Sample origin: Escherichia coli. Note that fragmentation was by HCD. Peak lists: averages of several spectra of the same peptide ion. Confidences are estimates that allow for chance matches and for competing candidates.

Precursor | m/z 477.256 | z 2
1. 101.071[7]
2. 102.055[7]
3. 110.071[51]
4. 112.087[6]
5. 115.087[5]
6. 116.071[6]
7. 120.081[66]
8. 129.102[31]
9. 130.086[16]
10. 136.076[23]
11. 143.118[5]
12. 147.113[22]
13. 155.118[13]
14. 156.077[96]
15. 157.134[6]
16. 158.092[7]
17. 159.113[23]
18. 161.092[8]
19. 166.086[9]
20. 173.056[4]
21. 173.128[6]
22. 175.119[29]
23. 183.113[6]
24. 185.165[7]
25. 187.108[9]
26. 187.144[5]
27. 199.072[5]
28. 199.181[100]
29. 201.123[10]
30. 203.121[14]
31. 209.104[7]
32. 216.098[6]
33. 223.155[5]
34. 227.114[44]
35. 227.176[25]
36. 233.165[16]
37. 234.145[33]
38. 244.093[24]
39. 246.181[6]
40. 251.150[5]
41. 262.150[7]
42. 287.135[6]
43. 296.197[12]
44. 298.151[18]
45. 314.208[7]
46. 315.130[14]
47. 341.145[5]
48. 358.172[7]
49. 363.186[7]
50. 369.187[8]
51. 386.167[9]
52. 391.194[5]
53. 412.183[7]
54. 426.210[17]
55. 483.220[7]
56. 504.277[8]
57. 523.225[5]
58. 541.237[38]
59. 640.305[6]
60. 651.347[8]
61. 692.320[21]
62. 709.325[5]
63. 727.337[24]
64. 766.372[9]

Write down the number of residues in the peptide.
10 residues in total.

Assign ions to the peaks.
ion	m/z
y1	156.077
y2	227.114
y3	298.151
y4	369.187
y5	426.210
y6	541.237
y7	640.305
y8	727.337
b2	227.176
b3	314.208
y2-H2O	209.104
y8-H2O	709.325
b3-H2O	296.197
a2	199.181
internal SV-CO	159.113
internal N[+0.9840]G	173.056
internal IS-CO	173.128
internal IS-H2O	183.113
internal SV	187.108
internal IS	201.123
internal N[+0.9840]GA	244.093
internal N[+0.9840]GAA	315.130
imm H	110.071

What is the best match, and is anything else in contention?
IISVN[+0.9840]GAAAH (prob. 99%)